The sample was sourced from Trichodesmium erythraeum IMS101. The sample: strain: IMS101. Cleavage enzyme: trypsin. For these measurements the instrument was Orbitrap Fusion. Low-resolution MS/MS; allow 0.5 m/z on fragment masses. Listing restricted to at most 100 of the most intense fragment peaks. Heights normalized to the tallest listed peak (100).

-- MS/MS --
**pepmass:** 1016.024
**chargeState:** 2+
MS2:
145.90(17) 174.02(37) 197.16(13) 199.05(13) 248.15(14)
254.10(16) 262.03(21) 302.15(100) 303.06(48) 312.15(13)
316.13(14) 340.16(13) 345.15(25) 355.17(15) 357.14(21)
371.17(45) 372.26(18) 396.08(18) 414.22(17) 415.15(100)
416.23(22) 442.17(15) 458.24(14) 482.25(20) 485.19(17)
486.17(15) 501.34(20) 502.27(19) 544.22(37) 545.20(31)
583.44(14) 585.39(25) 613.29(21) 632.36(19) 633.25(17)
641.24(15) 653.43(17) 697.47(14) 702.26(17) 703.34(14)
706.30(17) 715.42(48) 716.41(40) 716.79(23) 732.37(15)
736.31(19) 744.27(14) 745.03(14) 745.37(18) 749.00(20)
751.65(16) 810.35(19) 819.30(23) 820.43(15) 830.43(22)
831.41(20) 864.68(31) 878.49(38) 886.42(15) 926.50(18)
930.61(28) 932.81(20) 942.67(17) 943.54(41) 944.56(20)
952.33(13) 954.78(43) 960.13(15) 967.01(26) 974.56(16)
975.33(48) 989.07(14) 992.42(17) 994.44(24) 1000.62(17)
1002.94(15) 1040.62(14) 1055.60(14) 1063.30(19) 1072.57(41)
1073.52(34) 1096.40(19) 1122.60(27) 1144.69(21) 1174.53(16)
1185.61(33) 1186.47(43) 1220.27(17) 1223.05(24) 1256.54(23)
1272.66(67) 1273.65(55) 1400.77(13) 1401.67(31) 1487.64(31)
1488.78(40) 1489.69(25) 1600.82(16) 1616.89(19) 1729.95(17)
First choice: (ac)-MQLESQSLELDTLRPTK [near certain]
Molecular formula: C86H147N23O31S; Monoisotopic mass: 2030.0354 Da; Share of listed intensity explained: 34%; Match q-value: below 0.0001; From protein: Cyanophycinase (Tery_1964, Q113V8); Protein's organism: Trichodesmium erythraeum
Peaks accounted for:
- b3, 415.15
- b2, 302.15
- y11, 1272.66
- y11 M+1, 1273.65
- y6, 715.42
- y9, 1072.57
- y8, 943.54
- b4, 544.22
- b1, 174.02
- y9 M+1, 1073.52
- y10, 1185.61
- y13, 1487.64
- y3, 345.15
- b3 M+1, 416.23
- y7, 830.43
- b5-H2O, 613.29
- y8 M+1, 944.56
- y4, 501.34
- y14, 1616.89
- y8-NH3, 926.50
- y15, 1729.95
- y2, 248.15
- y12, 1400.77